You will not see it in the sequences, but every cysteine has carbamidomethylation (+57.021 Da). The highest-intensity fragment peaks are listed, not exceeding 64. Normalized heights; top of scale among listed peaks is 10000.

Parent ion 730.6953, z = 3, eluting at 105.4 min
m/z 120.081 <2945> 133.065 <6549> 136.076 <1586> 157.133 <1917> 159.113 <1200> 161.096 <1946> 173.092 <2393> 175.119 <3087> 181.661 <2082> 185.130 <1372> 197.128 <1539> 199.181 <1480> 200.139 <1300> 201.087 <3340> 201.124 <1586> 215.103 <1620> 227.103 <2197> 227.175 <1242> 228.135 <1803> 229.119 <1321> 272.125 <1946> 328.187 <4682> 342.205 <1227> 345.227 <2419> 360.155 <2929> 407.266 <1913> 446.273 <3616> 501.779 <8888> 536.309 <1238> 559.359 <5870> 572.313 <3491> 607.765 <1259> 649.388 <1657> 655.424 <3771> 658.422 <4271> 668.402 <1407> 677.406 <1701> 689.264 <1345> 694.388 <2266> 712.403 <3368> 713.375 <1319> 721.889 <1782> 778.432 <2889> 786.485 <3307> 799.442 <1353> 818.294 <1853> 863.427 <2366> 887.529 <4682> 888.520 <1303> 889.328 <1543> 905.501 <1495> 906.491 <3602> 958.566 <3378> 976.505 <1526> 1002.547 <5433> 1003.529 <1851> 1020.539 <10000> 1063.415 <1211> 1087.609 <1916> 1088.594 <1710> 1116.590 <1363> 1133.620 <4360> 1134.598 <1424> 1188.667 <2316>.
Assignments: y1 175.119, y3 345.227, y4 446.273, y5 559.359, y6 658.422, y7 786.485, y8 887.529, y9 958.566, y10 1087.609, y11 1188.667, b2 201.087, b3 272.125, b8 818.294, b9 889.328, a2 173.092
Leading candidate: AEAEACDAALTEATQVLTAVR, probability 99%
Modified residues: only the fixed ones
Formula: C90H152N26O35S
Theoretical neutral mass: 2189.0634 Da
Error: +0.3 ppm
Explained intensity: 28%
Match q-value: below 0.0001
Protein's organism: Mycobacterium tuberculosis
Order not fixed by the main ion series: A1-E2, E4-A8, A19-V20
Probably mixed in: VDLLNQEIEFLK/2 at m/z 730.90, with b2 215.103, b3 328.187, y3 407.266, y4 536.309, y5 649.388, y6 778.432, y7 906.491, y8 1020.539, y9 1133.620

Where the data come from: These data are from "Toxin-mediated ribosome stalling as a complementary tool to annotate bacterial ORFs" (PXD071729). Species: Mycobacterium tuberculosis H37Rv. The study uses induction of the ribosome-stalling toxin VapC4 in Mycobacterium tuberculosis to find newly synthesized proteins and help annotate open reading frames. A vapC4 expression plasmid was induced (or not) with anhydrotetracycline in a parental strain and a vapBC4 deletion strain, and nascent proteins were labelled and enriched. Peptides were produced with trypsin as the protease. MS instrument: Orbitrap Eclipse.